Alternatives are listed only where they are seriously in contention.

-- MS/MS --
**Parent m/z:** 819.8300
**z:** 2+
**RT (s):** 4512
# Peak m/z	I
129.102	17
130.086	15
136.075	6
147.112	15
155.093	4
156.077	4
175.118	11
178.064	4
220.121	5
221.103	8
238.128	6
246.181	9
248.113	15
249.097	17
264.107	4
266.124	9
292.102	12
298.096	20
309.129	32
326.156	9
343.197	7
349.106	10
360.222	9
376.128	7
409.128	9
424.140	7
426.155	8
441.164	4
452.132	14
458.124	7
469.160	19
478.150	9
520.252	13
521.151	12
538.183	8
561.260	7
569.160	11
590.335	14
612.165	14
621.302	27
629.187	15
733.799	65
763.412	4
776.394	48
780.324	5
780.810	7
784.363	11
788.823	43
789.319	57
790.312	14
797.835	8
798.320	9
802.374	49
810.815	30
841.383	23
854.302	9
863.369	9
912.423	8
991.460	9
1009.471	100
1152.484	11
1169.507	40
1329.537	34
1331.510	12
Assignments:
129.102 → y1-H2O
130.086 → y1-NH3
136.075 → imm. Y
147.112 → y1
246.181 → y2
292.102 → b2-NH3
298.096 → int HC(cam)
309.129 → b2
343.197 → y3-NH3
360.222 → y3
376.128 → int TC(cam)N
441.164 → a3
452.132 → b3-NH3
458.124 → int HC(cam)C(cam)
469.160 → b3
520.252 → y4
612.165 → b4-NH3
621.302 → y5
629.187 → b4
733.799 → y12++
784.363 → y6
810.815 → precursor-NH3++
841.383 → y7
854.302 → b7
912.423 → y8
991.460 → y9-H2O
1009.471 → y9
1152.484 → y10-NH3
1169.507 → y10
1329.537 → y11
Rank 1: (carb)-QHC(cam)C(cam)PAGYTC(cam)NVK selected as M+1
Certainty: fairly high
Modified residues: carbamylation on the N-terminus, carbamidomethylation on C3, carbamidomethylation on C4 and carbamidomethylation on C10; Calculated mass: 1636.6545 Da; Intensity explained: 57%; Protein match: Progranulin (GRN, P28799); Species: Homo sapiens; Measured neutral mass: 1637.645 Da (M+1 peak); Order taken from the database: none

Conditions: Species: Homo sapiens. Experimental condition: material: glioblastoma cell line cells. These are HCD spectra.